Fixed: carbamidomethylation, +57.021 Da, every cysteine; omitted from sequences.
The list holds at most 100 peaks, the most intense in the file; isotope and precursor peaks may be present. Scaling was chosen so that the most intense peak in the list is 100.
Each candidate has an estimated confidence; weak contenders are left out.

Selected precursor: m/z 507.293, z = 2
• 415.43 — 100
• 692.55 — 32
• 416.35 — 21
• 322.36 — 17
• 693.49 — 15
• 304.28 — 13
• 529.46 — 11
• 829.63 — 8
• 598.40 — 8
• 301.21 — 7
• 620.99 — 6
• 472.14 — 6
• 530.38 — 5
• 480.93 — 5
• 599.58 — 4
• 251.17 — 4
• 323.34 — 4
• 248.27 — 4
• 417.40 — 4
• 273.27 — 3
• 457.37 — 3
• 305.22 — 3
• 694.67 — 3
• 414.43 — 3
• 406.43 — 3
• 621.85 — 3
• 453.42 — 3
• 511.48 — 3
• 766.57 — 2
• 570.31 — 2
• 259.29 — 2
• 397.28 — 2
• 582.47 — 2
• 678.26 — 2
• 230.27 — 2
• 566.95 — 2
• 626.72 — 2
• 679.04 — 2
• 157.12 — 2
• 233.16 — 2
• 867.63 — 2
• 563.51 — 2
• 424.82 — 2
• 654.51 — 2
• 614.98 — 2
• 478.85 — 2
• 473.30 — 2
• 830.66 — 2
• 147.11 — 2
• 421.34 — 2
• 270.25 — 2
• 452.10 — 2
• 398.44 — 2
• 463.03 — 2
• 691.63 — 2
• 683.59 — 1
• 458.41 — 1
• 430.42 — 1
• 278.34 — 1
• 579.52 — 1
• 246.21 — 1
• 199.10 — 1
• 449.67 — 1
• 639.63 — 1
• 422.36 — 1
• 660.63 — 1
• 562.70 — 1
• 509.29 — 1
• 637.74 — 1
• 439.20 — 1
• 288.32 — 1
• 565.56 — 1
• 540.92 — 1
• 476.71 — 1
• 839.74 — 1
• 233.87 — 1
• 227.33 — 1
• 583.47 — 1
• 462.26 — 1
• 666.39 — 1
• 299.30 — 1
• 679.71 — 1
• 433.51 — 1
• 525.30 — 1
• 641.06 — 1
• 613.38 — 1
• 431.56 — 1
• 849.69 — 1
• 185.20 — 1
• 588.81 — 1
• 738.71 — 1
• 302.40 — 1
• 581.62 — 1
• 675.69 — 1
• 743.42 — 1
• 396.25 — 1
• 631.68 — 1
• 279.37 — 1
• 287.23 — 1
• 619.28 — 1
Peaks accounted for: y2 +TK 248.27 | y4 +PA 416.35 | y5 +L 529.46 | y6 +Y 692.55 | y7 +H 829.63 | y7 2+ 415.43 | b3 +ALH 322.36 | b5 +YL 598.40 | b7 +PA 766.57 | y2-H2O 230.27 | y3-H2O 301.21 | y5-H2O 511.48 | b3-H2O 304.28 | a4 457.37 | y4 M+1 417.40 | y5 M+1 530.38 | b5 M+1 599.58 | y6 M+1 693.49 | y7 M+1 830.66
Best candidate: ALHYLPATK
Confidence: 0.99
Also possible: none
Mods: none
Molecular formula: C48H76N12O12
Backbone bonds with an ion: 5 of 8
Order not fixed by the main ion series: A1-L2, P6-A7, T8-K9

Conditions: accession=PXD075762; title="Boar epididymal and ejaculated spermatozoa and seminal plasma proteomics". Origin (species): Sus scrofa domesticus. SDS protein extraction, SDS-PAGE (4-20%) cut into 20 bands, in-gel digestion, C18 zip-tip cleanup; nanoLC (PepMap C18 50 cm, 90 min gradient) on LTQ Orbitrap Velos, positive DDA top-20 CID. Conditions of this sample: strain: Pietrain; material: epididymal spermatozoa; health: mature fertile; fraction: gel band 17; extract: SDS extraction, SDS-PAGE in-gel tryptic digest. The proteins were cleaved with trypsin. Note that the data were acquired on LTQ Orbitrap Velos with CID fragmentation. Low-resolution MS/MS; allow 0.5 m/z on fragment masses.